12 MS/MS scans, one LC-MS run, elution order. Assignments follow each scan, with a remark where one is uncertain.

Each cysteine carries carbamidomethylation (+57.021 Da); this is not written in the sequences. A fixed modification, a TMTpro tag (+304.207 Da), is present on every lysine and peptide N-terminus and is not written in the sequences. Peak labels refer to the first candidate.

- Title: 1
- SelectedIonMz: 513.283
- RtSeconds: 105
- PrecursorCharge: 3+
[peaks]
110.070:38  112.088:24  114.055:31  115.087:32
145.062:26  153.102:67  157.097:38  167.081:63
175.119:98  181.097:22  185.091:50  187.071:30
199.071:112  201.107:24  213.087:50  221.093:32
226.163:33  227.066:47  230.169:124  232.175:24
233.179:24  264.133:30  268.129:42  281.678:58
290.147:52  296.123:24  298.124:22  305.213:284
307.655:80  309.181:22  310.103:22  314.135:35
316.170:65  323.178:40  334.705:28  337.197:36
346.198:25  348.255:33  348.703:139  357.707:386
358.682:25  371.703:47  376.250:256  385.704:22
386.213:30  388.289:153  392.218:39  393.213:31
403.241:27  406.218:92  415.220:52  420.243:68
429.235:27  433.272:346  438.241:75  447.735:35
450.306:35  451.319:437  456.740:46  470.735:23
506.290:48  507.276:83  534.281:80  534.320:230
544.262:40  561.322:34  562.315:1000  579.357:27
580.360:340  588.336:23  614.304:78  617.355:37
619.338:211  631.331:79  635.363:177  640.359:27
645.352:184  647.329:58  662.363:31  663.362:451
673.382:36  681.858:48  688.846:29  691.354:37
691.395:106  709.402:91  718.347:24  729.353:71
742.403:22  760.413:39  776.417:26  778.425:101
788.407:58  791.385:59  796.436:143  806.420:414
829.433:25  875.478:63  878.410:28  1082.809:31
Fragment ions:
167.08,int PS[-18.0106]
187.07,int GE
199.07,int S[-18.0106]E
226.16,y1²⁺
268.13,int TPS[-18.0106]
281.68,y2-H2O²⁺
296.12,int PS[-18.0106]E
305.21,intact tag
346.20,y3-H2O²⁺
348.26,a1
376.25,b1
429.24,y5-H2O²⁺
433.27,b2
438.24,y5²⁺
451.32,y1
507.28,p-H2O³⁺
534.32,a3
562.32,b3
580.36,y2
635.36,a4
645.35,b4-H2O
663.36,b4
691.40,y3-H2O
709.40,y3
742.40,b5-H2O
760.41,b5
778.43,y4
829.43,b6
875.48,y5
Top hit: AGETPS[-18.0106]EEK (confidence 70%) / AGETPSE[-18.0106]EK (confidence 10%) / another sequence or form (confidence 20%)
The fragments leave the site open.

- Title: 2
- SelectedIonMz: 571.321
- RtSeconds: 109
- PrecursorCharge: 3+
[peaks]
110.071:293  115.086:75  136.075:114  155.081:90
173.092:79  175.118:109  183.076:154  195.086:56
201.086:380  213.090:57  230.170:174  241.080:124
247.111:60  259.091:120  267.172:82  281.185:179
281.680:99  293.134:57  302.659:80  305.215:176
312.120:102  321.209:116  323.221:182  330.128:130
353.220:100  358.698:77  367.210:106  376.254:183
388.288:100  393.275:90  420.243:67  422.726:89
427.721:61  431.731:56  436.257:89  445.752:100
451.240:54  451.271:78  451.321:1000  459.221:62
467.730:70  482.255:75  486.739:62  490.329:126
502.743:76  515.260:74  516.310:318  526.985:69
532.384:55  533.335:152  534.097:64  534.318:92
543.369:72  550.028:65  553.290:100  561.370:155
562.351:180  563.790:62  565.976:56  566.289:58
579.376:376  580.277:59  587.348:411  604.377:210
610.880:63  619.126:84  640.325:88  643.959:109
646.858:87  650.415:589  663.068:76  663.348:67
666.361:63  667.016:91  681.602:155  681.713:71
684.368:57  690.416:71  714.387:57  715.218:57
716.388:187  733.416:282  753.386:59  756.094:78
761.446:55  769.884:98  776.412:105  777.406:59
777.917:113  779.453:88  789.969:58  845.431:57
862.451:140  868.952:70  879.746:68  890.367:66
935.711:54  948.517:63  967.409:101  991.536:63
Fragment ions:
267.17,b2²⁺
281.68,y2-NH3²⁺
305.22,intact tag
312.12,int AEE-H2O
330.13,int AEE
358.70,b4-NH3²⁺
367.21,b4²⁺
376.25,b1
422.73,b5-H2O²⁺
431.73,b5²⁺
451.32,y1
516.31,b2-NH3
533.34,b2
561.37,y2-H2O
562.35,y2-NH3
579.38,y2
587.35,b3-NH3
604.38,b3
650.42,y3
716.39,b4-NH3
733.42,b4
761.45,y4-H2O
779.45,y4
845.43,b5-NH3
862.45,b5
Top hit: AR[+0.9840]AEEAEAQK (confidence 90%)
Calculated mass: 1710.9398 Da | Matched intensity: 44% | Bonds covered: 9 of 9 | Organism: Homo sapiens | Order not fixed by the main ion series: none

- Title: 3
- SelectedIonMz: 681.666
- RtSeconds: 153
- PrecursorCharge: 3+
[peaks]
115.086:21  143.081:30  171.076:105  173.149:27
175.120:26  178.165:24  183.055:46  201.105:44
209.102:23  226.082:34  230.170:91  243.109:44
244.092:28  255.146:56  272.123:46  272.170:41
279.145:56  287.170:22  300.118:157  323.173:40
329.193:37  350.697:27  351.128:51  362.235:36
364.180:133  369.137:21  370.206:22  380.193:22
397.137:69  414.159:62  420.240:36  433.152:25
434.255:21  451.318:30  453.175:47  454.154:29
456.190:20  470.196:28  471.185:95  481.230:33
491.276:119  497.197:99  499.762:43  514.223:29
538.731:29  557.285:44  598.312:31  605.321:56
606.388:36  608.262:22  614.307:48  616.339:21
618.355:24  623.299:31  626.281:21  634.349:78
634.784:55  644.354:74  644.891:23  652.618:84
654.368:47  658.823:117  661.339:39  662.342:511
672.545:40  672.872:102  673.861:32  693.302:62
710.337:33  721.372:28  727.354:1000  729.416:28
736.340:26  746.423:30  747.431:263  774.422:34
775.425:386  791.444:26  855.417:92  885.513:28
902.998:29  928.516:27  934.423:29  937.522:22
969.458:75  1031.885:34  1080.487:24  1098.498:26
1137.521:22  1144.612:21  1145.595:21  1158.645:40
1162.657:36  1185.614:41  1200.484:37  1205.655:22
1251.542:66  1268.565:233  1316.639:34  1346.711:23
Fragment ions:
143.08,int P[+15.9949]G-CO
171.08,int P[+15.9949]G
175.12,y1
226.08,int EN-H2O
243.11,int NGA
244.09,int EN
255.15,y2-NH3
272.17,y2
279.15,y5²⁺
300.12,int P[+15.9949]GE
329.19,y3
362.24,b1
364.18,y7²⁺
414.16,int P[+15.9949]GEN
456.19,int P[+15.9949]GPMG
471.19,int P[+15.9949]GENG
491.28,b2
557.29,y5
605.32,b3
614.31,y6
634.35,a4
634.78,y13²⁺
662.34,b4
727.35,y7
747.43,a5
775.43,b5
855.42,y9
969.46,y10
1080.49,y11-H2O
1098.50,y11
1251.54,y13-NH3
1268.57,y13
1316.64,b11
Top hit: GENGLP[+15.9949]GENGAP[+15.9949]GPMGPR (confidence 75%) / another sequence or form (confidence 25%)

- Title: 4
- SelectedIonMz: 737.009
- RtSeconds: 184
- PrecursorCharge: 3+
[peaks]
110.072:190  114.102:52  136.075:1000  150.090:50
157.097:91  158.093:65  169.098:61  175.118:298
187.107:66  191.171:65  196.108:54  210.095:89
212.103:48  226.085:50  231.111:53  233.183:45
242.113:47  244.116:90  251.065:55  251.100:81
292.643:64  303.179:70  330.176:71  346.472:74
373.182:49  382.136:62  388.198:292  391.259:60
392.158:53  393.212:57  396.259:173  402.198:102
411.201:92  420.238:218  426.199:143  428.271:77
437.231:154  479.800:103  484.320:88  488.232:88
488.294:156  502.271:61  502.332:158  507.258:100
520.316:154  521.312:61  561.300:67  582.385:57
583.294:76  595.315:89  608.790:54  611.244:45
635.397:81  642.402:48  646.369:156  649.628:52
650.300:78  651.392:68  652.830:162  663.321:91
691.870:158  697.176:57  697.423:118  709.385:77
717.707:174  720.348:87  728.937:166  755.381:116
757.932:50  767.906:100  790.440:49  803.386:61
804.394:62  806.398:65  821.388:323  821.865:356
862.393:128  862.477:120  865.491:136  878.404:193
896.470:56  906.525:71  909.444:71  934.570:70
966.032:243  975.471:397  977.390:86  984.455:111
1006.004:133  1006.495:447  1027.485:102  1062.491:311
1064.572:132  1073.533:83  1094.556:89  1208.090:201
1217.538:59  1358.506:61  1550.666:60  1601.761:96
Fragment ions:
136.08,Y immonium
158.09,y1-NH3
175.12,y1
292.64,y5-NH3²⁺
373.18,y3-NH3
420.24,b1
488.23,y8²⁺
583.29,y5-H2O
663.32,b3
720.35,b4
803.39,b5-H2O
804.39,b5-H2O iso1
821.39,b5
878.40,y7
975.47,y8
984.46,b6
1062.49,y9
Top hit: N[+0.9840]NEGTYYSPNYNPQSR (confidence 98%)
Calculated mass: 2208.0044 Da | Matched intensity: 29% | Bonds covered: 9 of 15 | Organism: Homo sapiens | Order not fixed by the main ion series: N2-E3, N10-S15

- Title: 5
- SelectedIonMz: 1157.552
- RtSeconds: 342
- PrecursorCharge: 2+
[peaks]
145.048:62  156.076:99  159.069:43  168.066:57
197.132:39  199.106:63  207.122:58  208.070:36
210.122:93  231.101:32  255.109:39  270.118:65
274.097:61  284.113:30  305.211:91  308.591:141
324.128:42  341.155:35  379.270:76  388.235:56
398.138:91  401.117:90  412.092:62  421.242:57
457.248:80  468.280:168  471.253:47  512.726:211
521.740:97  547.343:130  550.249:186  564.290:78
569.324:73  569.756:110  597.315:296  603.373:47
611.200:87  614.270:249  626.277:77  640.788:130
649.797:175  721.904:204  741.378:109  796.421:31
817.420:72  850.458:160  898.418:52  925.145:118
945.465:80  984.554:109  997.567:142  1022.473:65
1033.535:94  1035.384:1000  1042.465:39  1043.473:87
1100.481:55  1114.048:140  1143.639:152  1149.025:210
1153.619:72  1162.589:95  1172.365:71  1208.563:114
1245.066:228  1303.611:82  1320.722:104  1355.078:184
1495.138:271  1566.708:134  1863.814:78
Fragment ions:
156.08,y1
270.12,y2
305.21,intact tag
324.13,y3-NH3
341.16,y3
468.28,b1
569.32,a2
597.32,b2
741.38,b4
817.42,y7
945.47,y8
1042.47,b7
1149.03,p-NH3²⁺
1566.71,b14-H2O
Top hit: YEGSGEDGGAAAQSLYIANH (confidence 90%)
Calculated mass: 2313.0834 Da | Matched intensity: 19% | Bonds covered: 9 of 19 | Organism: Homo sapiens | Order not fixed by the main ion series: G3-S4, G5-D7, G8-A12, S14-I17

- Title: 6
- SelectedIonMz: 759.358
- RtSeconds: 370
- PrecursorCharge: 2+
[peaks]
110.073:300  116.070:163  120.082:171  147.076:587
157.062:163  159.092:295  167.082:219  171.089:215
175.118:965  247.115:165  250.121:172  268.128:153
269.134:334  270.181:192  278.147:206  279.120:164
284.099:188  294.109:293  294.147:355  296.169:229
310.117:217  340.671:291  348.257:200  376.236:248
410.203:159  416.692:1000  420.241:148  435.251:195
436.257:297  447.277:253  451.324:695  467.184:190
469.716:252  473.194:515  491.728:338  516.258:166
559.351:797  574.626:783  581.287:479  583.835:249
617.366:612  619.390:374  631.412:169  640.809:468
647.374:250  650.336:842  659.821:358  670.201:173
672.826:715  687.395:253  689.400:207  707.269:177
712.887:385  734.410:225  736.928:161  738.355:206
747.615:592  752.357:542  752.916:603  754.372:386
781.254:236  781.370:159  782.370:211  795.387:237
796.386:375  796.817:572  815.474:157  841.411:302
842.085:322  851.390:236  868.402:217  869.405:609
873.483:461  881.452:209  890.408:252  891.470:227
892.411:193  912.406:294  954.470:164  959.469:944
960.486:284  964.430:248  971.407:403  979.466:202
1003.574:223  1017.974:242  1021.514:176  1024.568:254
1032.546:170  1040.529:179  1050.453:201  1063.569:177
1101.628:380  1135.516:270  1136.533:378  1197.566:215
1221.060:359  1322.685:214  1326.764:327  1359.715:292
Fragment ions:
120.08,F immonium
147.08,y1
294.15,y2
420.24,b1
650.34,b3
781.37,b4
868.40,b5
1135.52,b8-H2O
Top hit: DETMSPSTAFQ (confidence 60%) / another sequence or form (confidence 40%)

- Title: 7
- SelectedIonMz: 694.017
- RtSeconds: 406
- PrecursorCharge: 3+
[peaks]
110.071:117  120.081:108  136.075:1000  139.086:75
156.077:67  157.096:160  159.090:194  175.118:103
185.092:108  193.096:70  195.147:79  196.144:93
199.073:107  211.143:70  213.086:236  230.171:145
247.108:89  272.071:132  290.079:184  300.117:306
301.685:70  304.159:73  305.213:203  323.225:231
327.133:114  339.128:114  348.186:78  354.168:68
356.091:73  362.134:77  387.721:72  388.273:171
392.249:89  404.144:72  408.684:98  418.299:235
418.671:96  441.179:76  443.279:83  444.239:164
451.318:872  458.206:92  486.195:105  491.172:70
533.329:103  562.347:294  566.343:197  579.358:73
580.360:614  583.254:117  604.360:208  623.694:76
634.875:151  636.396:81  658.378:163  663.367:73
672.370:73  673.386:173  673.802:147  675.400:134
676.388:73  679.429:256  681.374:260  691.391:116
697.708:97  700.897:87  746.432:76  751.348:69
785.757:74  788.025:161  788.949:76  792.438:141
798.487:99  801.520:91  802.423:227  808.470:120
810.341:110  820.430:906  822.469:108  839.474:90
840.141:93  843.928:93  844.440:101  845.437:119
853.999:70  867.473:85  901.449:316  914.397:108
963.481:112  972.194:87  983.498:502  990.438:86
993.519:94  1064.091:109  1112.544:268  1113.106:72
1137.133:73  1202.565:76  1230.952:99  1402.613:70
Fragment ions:
136.08,Y immonium
305.21,intact tag
418.30,b1
451.32,y1
533.33,b2
562.35,y2-H2O
580.36,y2
604.36,b3
673.39,b4-H2O
679.43,y3
691.39,b4
792.44,a5
802.42,b5-H2O
808.47,y4
820.43,b5
983.50,b6
1112.54,b7
Top hit: LDASEYECEVEK (confidence 99%)
Calculated mass: 2079.0327 Da | Matched intensity: 41% | Bonds covered: 11 of 11 | Organism: Homo sapiens | Order not fixed by the main ion series: none

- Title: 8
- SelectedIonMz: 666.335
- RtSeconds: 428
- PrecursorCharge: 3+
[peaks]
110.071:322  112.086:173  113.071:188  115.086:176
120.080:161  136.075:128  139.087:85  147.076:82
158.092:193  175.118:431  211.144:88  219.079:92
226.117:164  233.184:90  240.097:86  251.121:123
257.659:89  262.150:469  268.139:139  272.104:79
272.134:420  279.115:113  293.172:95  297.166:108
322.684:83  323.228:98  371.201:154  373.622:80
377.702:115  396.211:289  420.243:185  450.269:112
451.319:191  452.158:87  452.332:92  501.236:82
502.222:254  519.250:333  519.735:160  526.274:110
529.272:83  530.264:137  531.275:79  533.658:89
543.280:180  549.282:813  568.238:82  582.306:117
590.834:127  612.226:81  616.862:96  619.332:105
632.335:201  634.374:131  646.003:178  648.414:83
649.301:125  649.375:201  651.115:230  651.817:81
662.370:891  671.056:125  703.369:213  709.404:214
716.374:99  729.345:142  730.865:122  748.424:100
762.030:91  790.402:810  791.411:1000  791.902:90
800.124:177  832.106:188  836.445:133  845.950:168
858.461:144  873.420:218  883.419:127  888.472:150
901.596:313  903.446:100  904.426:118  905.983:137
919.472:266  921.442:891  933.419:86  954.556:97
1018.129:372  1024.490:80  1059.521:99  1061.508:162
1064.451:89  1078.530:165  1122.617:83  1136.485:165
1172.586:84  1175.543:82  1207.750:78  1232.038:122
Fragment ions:
112.09,R-NH3 immonium
158.09,y1-NH3
175.12,y1
219.08,int MS
251.12,y4-H2O²⁺
262.15,y2
420.24,b1
501.24,y4-H2O
502.22,y4-NH3
519.25,y4
530.26,b6-NH3²⁺
531.28,b2-H2O
549.28,b2
632.34,y5
634.37,a3
662.37,b3
703.37,y6
730.87,b10-H2O²⁺
790.40,y7
791.41,b4
921.44,y8
1059.52,b6-NH3
Top hit: DELEQ[+0.9840]RMSALQESR (confidence 85%) / another sequence or form (confidence 15%)
Calculated mass: 1995.9856 Da | Matched intensity: 42% | Bonds covered: 11 of 13 | Order not fixed by the main ion series: Q5-R6, Q11-E12

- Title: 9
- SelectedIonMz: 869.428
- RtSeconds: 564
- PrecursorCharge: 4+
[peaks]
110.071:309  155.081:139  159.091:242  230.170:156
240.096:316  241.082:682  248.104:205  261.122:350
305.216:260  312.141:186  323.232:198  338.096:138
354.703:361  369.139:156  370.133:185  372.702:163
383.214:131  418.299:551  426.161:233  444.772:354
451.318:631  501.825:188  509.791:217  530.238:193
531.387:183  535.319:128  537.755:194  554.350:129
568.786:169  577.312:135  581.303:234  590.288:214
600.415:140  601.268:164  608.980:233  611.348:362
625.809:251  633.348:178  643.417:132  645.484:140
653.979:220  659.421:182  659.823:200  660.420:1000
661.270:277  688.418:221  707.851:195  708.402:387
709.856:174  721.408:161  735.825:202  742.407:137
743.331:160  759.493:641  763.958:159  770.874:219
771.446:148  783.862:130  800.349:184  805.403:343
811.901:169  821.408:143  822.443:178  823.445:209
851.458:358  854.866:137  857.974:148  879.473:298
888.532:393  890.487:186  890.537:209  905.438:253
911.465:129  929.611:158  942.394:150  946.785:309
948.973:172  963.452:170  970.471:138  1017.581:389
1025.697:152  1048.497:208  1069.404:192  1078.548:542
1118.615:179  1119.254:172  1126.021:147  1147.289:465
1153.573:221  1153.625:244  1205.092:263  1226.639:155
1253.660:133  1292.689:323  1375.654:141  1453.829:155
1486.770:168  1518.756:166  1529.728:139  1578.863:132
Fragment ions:
305.22,intact tag
354.70,y3²⁺
383.21,y4²⁺
418.30,b1
451.32,y1
531.39,b2
611.35,y2
660.42,b3
708.40,y3
759.49,b4
822.44,y5
823.45,y5 iso1
879.47,y6
888.53,b5
1017.58,b6
1518.76,b10
Top hit: IIEVEEEQEDPYLN[+0.9840]DRCRGGGPCK as its M+2 isotope (confidence 60%) / IIEVEEEQ[+0.9840]EDPYLNDRCRGGGPCK as its M+2 isotope (confidence 25%) / IIEVEEEQEDPYLNDRCRGGGPCK as its M+3 isotope (confidence 10%)
The 1 Da shift has two readings: isotope or deamidation.
Organism: Homo sapiens

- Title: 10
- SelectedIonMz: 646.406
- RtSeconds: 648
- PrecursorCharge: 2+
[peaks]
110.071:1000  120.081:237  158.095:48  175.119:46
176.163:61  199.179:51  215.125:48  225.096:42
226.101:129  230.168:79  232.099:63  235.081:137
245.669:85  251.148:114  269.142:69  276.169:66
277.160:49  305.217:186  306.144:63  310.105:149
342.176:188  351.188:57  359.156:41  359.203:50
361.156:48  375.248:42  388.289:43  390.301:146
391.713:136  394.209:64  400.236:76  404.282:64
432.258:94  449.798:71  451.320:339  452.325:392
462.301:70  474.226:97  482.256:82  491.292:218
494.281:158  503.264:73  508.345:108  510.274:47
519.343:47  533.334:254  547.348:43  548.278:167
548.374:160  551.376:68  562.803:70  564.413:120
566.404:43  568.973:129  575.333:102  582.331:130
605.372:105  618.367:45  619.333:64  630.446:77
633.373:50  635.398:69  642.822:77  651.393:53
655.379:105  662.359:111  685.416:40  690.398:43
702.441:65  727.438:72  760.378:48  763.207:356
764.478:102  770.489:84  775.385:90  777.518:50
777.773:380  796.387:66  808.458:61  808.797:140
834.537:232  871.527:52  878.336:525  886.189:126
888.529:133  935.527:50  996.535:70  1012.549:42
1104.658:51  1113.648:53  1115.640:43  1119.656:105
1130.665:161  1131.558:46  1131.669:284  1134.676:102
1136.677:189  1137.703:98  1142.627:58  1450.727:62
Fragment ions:
120.08,F immonium
158.10,y1-NH3
175.12,y1
342.18,y3-NH3
359.20,y3
404.28,b1
630.45,b3
662.36,y6
777.52,b4
834.54,b5
888.53,y8
Top hit: VLIFGVPSR (confidence 60%) / another sequence or form (confidence 40%)

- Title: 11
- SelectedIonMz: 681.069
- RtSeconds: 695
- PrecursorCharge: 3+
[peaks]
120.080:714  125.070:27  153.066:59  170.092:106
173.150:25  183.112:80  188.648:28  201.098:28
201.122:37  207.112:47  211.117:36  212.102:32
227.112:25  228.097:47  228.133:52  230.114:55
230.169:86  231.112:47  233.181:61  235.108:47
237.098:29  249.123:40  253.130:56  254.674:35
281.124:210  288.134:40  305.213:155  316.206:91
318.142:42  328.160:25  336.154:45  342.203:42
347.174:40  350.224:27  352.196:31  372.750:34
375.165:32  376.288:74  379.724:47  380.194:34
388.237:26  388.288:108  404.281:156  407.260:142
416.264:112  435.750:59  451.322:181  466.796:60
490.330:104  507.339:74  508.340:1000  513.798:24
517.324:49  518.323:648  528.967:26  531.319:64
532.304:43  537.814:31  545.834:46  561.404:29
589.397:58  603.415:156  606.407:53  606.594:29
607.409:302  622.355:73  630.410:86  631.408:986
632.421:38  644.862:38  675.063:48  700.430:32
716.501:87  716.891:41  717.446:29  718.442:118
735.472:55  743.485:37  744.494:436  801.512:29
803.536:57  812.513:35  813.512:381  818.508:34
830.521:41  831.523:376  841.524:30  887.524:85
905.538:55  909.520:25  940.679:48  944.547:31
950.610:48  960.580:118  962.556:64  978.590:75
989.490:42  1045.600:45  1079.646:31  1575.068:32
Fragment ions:
120.08,F immonium
183.11,int LS-H2O
201.12,int LS
207.11,int SF-CO
212.10,int T[-18.0106]Q
228.10,int GST[-18.0106]
228.13,int NL
231.11,int FT-H2O
235.11,int SF
249.12,int FT
254.67,y2²⁺
305.21,intact tag
318.14,int SFT-H2O
336.15,int SFT
376.29,a1
404.28,b1
451.32,y1
490.33,a2
508.34,y2
518.32,b2
532.30,y8²⁺
589.40,y3-H2O
603.42,a3
607.41,y3
631.41,b3
675.06,p-H2O³⁺
716.50,a4
718.44,y4-NH3
735.47,y4
744.49,b4
813.51,b5-H2O
818.51,y5
831.52,b5
887.52,y6-H2O
905.54,y6
944.55,y7-H2O
960.58,b6-H2O
962.56,y7
978.59,b6
1045.60,y8-H2O
1079.65,b7
Top hit: VNLLSFTGST[-18.0106]QVGK (confidence 65%) / VNLLSFTGS[-18.0106]TQVGK (confidence 25%)
The fragments leave the site open.
Organism: Homo sapiens

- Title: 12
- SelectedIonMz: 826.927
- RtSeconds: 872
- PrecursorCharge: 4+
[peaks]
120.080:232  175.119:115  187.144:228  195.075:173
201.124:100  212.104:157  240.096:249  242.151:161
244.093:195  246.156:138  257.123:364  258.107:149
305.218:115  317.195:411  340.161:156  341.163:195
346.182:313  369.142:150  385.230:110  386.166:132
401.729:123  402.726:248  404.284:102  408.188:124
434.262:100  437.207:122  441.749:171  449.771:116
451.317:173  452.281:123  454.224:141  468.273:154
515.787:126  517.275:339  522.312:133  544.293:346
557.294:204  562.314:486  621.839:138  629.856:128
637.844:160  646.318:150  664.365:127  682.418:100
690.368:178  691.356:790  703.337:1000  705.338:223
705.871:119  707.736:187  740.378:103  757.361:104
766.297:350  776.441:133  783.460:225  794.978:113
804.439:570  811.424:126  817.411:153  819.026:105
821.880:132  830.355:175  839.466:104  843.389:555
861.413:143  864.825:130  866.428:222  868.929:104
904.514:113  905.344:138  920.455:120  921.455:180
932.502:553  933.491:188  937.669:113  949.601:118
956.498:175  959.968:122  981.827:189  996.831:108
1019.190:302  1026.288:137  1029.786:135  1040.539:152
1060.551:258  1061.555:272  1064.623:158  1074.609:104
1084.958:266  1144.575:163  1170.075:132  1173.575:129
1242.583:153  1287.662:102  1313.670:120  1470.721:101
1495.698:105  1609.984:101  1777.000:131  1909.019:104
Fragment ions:
175.12,y1
240.10,int GEA-H2O
246.16,y2
258.11,int GEA
317.20,y3
386.17,int QQE
434.26,b1
517.28,y5
562.31,b2
646.32,y6
691.36,b3
703.34,y7
705.87,y13-NH3²⁺
804.44,b4
932.50,b5
1061.56,b6
1144.58,b7-H2O
Top hit: EQELQQ[+0.9840]TLQQEQSVLDQLRGEAEAAR as its M+2 isotope (confidence 25%) / EQELQQTLQ[+0.9840]QEQSVLDQLRGEAEAAR as its M+2 isotope (confidence 15%) / EQELQQTLQQEQSVLDQ[+0.9840]LRGEAEAAR as its M+2 isotope (confidence 15%) / EQELQQTLQQ[+0.9840]EQSVLDQLRGEAEAAR as its M+2 isotope (confidence 10%) / another sequence or form (confidence 35%)

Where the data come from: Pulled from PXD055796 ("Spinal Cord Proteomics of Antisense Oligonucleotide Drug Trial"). The biological source of the sample is Homo sapiens. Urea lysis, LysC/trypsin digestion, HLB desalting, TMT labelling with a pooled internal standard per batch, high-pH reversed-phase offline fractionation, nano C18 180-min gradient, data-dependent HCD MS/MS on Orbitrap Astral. Sample details: run type: fraction series; material: spinal cord tissue; extract: high-pH reversed-phase peptide fraction; fraction: 43. Digestion protease: trypsin. Instrument: Orbitrap Astral, HCD.